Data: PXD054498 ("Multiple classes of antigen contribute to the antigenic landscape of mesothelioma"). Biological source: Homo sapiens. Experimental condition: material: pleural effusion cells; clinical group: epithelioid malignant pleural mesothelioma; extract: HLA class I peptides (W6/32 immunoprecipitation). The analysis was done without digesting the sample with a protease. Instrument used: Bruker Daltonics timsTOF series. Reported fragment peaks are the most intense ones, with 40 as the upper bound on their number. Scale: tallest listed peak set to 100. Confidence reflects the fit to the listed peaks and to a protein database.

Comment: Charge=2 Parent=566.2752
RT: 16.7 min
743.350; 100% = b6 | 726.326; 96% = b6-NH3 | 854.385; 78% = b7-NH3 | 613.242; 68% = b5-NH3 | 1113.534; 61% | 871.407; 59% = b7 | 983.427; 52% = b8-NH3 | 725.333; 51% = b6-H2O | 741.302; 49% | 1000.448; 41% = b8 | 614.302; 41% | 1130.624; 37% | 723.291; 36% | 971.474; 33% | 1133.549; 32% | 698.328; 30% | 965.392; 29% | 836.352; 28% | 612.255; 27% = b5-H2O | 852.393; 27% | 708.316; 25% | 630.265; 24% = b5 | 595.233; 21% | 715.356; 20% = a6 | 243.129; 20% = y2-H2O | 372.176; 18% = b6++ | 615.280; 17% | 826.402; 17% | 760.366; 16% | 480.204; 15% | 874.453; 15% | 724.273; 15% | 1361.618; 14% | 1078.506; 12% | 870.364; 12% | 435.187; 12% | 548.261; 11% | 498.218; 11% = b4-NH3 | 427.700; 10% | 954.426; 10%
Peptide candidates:
- QEKEDLQEL, probability 99%
Formula: C47H78N12O20; Mass error: -8.6 ppm; Matched intensity: 52%; Cleavages seen: 4 of 8; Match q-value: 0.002; Protein match: Prelamin-A/C (LMNA, P02545); Observed mass: 1130.536 Da